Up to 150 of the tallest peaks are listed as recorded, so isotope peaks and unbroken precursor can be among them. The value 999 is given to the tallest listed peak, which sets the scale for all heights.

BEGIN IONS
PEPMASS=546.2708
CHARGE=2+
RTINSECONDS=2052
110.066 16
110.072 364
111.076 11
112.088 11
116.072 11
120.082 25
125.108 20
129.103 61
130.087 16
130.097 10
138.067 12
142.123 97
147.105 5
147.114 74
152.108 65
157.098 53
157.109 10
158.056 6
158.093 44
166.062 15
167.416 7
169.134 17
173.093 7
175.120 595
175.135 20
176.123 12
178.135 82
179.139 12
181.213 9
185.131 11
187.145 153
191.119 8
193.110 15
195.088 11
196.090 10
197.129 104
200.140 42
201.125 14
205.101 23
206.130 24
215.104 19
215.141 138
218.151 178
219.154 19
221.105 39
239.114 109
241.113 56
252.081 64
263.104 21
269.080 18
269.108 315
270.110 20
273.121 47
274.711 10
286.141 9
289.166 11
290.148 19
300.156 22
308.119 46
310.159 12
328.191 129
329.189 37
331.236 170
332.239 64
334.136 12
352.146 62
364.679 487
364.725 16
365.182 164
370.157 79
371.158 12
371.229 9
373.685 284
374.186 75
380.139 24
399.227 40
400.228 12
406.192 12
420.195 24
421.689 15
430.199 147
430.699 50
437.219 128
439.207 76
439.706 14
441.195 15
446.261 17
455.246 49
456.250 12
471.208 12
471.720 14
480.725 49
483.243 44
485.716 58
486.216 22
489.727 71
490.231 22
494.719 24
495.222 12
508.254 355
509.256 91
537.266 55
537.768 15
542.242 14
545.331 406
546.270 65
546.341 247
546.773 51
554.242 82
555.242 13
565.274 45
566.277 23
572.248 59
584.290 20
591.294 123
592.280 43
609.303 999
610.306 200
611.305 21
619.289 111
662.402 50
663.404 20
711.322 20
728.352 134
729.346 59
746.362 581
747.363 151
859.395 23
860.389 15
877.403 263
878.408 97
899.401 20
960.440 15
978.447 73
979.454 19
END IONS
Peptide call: LTMHTAFDR, near certain
Modified residues: none; Calculated monoisotopic mass: 1090.5230 Da; Bond coverage: 8 of 8; Protein match: WD repeat and FYVE domain-containing protein 3 (WDFY3, Q8IZQ1); Position in protein: 3396-3404; Order taken from the database: none
Peak assignments: y(1) at 175.120; y(2) at 290.148; y(3) at 437.219; y(4) at 508.254; y(5) at 609.303; y(6) at 746.362; y(6)^2 at 373.685; y(7) at 877.403; y(7)^2 at 439.207; y(8) at 978.447; y(8)^2 at 489.727; b(2) at 215.141; b(4) at 483.243; b(5) at 584.290; y(1)-18 at 157.109; y(1)-17 at 158.093; y(2)-17 at 273.121; y(5)-18 at 591.294; y(5)-17 at 592.280; y(6)-18 at 728.352; y(6)-18^2 at 364.679; y(7)-18 at 859.395; y(7)-18^2 at 430.199; y(8)-18 at 960.440; y(8)-18^2 at 480.725; b(2)-18 at 197.129; a(2) at 187.145; a(4) at 455.246; p-18^2 at 537.266; p^2 at 546.270; int TA at 173.093; int HT-18 at 221.105; int HT at 239.114; int MH-28 at 241.113; int FD at 263.104; int MH at 269.108; int TMH-18 at 352.146; int TMH at 370.157; int MHTA at 441.195; int TMHT at 471.208; H immonium at 110.072; R-17 immonium at 112.088; F immonium at 120.082; H immonium+i at 111.076; y(1)+i at 176.123; int MH+i at 270.110; y(6)-18^2+i at 365.182; int TMH+i at 371.158; y(6)^2+i at 374.186; y(7)-18^2+i at 430.699; y(7)^2+i at 439.706; a(4)+i at 456.250; y(8)^2+i at 490.231; y(4)+i at 509.256; p-18^2+i at 537.768; p^2+i at 546.773; y(5)+i at 610.306; y(5)+2i at 611.305; y(6)+i at 747.363; y(7)+i at 878.408; y(8)+i at 979.454

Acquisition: Organism: Homo sapiens. The digest was prepared with trypsin. The technique used to fragment the peptides was HCD.